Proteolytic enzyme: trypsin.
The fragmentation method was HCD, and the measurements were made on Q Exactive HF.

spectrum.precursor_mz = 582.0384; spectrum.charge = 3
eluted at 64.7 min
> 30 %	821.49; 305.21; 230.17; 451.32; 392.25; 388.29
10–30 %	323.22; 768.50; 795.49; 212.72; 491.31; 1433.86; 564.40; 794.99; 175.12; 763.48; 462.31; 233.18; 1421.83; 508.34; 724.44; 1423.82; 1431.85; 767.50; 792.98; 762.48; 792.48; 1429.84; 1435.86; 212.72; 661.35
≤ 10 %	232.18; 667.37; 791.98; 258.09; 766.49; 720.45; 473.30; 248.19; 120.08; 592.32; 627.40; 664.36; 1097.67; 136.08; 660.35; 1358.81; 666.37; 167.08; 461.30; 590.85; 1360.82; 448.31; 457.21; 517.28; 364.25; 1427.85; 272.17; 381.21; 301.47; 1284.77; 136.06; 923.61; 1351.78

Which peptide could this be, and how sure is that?
(tmtpro)-SVK(tmtpro)PC(cam)LK(tmtpro) [high, 99%]

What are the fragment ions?
451.32 y1; 564.40 y2; 724.44 y3; 821.49 y4; 627.40 y5^2+; 392.25 b1; 491.31 b2; 923.61 b3; 462.31 b3^2+; 590.85 b5^2+; 473.30 b2-18; 364.25 a1; 305.21 cleaved tag

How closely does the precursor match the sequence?
The theoretical m/z is 582.0372, which gives an error of +2.0 ppm.

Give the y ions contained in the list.
y1, y2, y3, y4 and y5.

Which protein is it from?
MAU2 chromatid cohesion factor homolog (Mau2, Q9D2X5), residues 254 to 260.